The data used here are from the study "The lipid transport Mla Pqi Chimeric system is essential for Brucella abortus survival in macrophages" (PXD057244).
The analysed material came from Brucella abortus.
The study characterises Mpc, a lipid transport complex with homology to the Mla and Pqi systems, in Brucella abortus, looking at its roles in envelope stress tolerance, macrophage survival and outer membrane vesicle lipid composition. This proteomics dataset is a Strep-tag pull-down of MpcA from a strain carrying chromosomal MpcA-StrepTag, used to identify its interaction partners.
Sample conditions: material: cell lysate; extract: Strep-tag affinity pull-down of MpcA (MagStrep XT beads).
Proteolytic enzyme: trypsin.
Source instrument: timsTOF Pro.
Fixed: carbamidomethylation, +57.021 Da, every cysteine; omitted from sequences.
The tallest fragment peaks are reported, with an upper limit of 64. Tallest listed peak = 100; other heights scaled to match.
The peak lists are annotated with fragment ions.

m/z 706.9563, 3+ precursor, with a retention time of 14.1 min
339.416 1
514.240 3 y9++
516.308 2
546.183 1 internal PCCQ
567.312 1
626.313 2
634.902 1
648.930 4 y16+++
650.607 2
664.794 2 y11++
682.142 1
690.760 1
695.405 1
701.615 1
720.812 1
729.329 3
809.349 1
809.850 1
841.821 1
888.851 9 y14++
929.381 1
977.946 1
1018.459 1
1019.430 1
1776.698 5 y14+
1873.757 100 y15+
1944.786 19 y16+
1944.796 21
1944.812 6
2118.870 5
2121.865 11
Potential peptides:
1. SSAPCCQWDGCDKPGTHR (confidence 90%)
Theoretical neutral mass: 2117.8466 Da
Mass error: +0.2 ppm
Backbone bonds with an ion: 5 of 17
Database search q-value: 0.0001
Species: Brucella abortus
Measured neutral mass: 2117.847 Da
Stretches of unproven order: C5-Q7, W8-D9, G10-R18